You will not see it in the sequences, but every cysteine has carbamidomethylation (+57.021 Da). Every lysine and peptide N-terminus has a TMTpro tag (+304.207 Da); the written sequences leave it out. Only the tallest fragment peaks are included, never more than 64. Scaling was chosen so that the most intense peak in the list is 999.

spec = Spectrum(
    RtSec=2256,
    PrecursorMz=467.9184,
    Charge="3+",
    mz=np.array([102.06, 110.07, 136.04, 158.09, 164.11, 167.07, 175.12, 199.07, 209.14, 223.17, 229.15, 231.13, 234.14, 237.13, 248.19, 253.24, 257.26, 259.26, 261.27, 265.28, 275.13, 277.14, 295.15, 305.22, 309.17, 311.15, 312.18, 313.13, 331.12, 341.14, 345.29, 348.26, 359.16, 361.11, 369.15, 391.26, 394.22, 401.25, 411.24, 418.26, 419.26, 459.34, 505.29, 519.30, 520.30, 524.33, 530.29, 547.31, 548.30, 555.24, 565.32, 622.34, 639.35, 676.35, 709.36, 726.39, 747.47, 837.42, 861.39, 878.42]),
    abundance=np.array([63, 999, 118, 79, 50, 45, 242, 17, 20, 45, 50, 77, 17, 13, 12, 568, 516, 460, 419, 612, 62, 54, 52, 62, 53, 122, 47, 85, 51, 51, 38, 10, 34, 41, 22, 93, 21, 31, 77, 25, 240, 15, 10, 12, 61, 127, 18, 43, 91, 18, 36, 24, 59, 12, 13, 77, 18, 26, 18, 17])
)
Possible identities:
* NEQSDLVHR (prob. 0.99)
Modifications: only the fixed ones
Chemical formula: C52[13C]7H97N17[15N]2O20
Matched intensity: 38%
Backbone bonds with an ion: 8 of 8
Source protein: 26S proteasome non-ATPase regulatory subunit 12 (Psmd12, G3HCS4)
Species: Cricetulus griseus
Peptide ends: one end was not made by the enzyme
Stretches of unproven order: none
Ions assigned: [(110.07, "Imm-H"), (158.09, "y1-NH3"), (175.12, "y1"), (295.15, "y2-NH3"), (305.22, "intact tag"), (312.18, "y2"), (391.26, "a1"), (394.22, "y3-NH3"), (411.24, "y3"), (419.26, "b1"), (520.30, "a2"), (524.33, "y4"), (530.29, "b2-H2O"), (548.30, "b2"), (622.34, "y5-NH3"), (639.35, "y5"), (676.35, "b3"), (709.36, "y6-NH3"), (726.39, "y6"), (837.42, "y7-NH3"), (861.39, "b5-NH3"), (878.42, "b5")]

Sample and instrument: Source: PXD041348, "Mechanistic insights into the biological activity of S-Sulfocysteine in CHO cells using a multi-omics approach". Organism: Cricetulus griseus. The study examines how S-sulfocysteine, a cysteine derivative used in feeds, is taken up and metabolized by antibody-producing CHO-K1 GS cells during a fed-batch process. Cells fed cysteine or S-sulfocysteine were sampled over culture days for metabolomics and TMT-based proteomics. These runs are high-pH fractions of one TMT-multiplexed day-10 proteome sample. Recorded for this sample: run type: fraction series; strain: CHO-K1 GS; material: cells; extract: tryptic peptides, high pH reversed-phase fraction; fraction: fraction 1. Proteins were subjected to digestion with trypsin. The instrument in this experiment was timsTOF Pro.